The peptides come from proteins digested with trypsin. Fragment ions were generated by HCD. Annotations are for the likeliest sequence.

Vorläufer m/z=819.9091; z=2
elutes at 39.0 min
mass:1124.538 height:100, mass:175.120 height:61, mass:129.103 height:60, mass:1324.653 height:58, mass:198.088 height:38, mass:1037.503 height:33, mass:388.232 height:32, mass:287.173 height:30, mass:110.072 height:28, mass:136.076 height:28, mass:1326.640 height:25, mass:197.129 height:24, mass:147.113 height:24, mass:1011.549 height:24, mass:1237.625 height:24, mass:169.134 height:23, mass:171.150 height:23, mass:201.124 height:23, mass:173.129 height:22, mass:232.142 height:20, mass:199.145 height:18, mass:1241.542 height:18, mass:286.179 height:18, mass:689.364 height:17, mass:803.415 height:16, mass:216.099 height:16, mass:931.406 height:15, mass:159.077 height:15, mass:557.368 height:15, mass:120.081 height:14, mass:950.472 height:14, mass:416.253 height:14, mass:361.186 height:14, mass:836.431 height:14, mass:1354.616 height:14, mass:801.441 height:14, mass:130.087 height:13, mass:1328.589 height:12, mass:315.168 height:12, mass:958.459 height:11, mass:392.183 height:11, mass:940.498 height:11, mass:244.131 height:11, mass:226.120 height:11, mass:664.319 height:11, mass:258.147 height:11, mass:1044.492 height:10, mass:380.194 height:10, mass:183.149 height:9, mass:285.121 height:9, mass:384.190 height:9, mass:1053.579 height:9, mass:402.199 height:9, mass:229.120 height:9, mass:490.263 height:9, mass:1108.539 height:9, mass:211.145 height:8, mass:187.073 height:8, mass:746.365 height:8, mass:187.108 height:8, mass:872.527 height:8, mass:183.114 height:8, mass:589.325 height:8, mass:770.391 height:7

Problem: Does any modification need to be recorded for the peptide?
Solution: No.

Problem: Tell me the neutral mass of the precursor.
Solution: By the relation M = (m/z − 1.00728) × 2, M is 1637.804 Da.

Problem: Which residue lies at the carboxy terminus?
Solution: R = arginine.

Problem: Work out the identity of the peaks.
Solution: y_1 at 175.120 | y_2 at 232.142 | y_3 at 361.186 | y_6 at 689.364 | y_7 at 836.431 | y_9 at 1037.503 | y_10 at 1124.538 | y_11 at 1237.625 | y_12 at 1324.653 | b_2 at 159.077 | b_3 at 216.099 | b_4 at 315.168 | b_5 at 402.199 | b_10 at 950.472 | b_3-H2O at 198.088 | b_5-H2O at 384.190 | a_4 at 287.173 | internal-SGV-H2O at 226.120 | internal-SGV at 244.131 | imm. F at 120.081

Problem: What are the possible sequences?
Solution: ASGVSISSNFTQVEGR, near certain

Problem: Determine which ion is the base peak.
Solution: Identity of m/z 1124.538: y_10 - the last 10 residues (SSNFTQVEGR), charge 1+.